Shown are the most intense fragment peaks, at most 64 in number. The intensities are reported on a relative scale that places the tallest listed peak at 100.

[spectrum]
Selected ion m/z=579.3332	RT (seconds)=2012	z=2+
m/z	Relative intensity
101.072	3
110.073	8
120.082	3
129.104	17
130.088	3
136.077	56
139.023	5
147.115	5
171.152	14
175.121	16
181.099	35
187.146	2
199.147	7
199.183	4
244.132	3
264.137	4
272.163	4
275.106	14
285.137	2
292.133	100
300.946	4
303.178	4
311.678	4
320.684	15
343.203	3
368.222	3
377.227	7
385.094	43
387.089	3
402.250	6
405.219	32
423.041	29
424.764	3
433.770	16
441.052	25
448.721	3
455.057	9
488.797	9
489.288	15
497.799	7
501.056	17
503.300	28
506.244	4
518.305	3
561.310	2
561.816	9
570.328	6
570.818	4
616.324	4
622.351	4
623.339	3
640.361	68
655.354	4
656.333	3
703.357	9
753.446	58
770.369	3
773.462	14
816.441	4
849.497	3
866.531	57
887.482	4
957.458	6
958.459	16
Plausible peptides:
  YQIIHTVQR (confident, 99%)
Mods: none; Elemental formula: C52H84N16O14; Calculated monoisotopic mass: 1156.6353 Da; Mass error: +14.3 ppm; Share of listed intensity explained: 63%; Cleavages seen: 8 of 8; Protein's organism: Leuconostoc gelidum; Order not fixed by the main ion series: none
Peak identities: {"292.133": "b2", "640.361": "y5", "753.446": "y6", "866.531": "y7", "136.077": "immonium Y", "405.219": "b3", "503.300": "y4", "175.121": "y1", "433.770": "y7^2+", "489.288": "y8-17^2+", "320.684": "y5^2+", "275.106": "b2-17", "488.797": "y8-18^2+", "110.073": "immonium H", "377.227": "y6^2+", "497.799": "y8^2+", "570.328": "prec-18^2+", "402.250": "y3", "303.178": "y2", "311.678": "y5-18^2+", "264.137": "a2", "622.351": "y5-18", "570.818": "prec-17^2+", "518.305": "b4", "368.222": "y6-18^2+", "849.497": "y7-17", "101.072": "immonium Q", "623.339": "y5-17", "424.764": "y7-18^2+"}
Likely co-fragmented peptide: SALALSGGQAQR, 2+, precursor 579.82. Ions: b3 272.163, b4 343.203, y6 616.324, y7 703.357, y8 816.441, y9 887.482

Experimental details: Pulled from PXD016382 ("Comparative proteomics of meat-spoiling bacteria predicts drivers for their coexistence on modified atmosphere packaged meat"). Conditions of this sample: material: bacterial cells; medium: meat simulation medium; time: exponential growth phase. Proteins were proteolysed with trypsin. Instrument: Q Exactive HF-X (fragmentation by HCD).